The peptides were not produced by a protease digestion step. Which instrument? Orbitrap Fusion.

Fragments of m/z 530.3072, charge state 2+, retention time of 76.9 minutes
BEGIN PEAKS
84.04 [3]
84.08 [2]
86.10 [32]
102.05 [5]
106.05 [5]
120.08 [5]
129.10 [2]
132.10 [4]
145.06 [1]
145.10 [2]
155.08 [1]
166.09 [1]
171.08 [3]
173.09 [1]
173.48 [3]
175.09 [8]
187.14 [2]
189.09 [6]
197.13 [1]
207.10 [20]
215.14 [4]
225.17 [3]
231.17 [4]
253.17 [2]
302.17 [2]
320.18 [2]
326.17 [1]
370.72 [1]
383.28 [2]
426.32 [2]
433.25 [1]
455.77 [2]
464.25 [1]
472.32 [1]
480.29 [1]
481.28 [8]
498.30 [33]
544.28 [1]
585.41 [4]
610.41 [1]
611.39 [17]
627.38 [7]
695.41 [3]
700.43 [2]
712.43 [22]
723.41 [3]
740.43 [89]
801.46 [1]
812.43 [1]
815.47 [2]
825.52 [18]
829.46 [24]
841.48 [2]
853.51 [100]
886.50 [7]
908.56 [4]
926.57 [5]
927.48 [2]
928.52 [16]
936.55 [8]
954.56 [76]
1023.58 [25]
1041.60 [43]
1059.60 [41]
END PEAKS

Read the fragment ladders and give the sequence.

The 2+ precursor at m/z 530.3072 corresponds to a neutral mass of 1058.600 Da.

We read the y series from the C-terminus, starting from water plus a proton (19.018):
y1 106.05: +87.03 = S
y2 207.10: +101.05 = T
y3 320.18: +113.08 = L/I
From the final y ion to the full peptide (MH+): 739.43 = a gap, not read here

Reading from the N-terminal end, the b series starts at a proton (1.007):
b? 383.28: +382.27 = a gap, not read here
b? 498.30: +115.02 = D
b? 611.39: +113.09 = L/I
b? 740.43: +129.04 = E
b? 853.51: +113.08 = L/I
b? 954.56: +101.05 = T
MH+ minus water minus the last b ion: 87.04 = S

That gives (382.27 Da)DLELTS; these steps do not settle the rest. Leu and Ile weigh the same, so both are written L.

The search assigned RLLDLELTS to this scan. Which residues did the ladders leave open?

- RLL: calculated 382.269, observed 382.27
Peptide mass: 1058.597 Da (calculated).

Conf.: very high
Identified fragments:
m/z 84.04: E-H2O immonium
m/z 86.10: L/I immonium
m/z 102.05: E immonium
m/z 106.05: y1
m/z 187.14: internal LT-CO
m/z 189.09: y2-H2O
m/z 197.13: internal LT-H2O
m/z 207.10: y2
m/z 215.14: internal LT
m/z 253.17: b2-NH3
m/z 302.17: y3-H2O
m/z 320.18: y3
m/z 370.72: b6^2
m/z 383.28: b3
m/z 480.29: b4-H2O
m/z 481.28: b4-NH3
m/z 498.30: b4
m/z 611.39: b5
m/z 712.43: a6
m/z 723.41: b6-NH3
m/z 740.43: b6
m/z 825.52: a7
m/z 853.51: b7
m/z 926.57: a8
m/z 936.55: b8-H2O
m/z 954.56: b8
m/z 1059.60: parent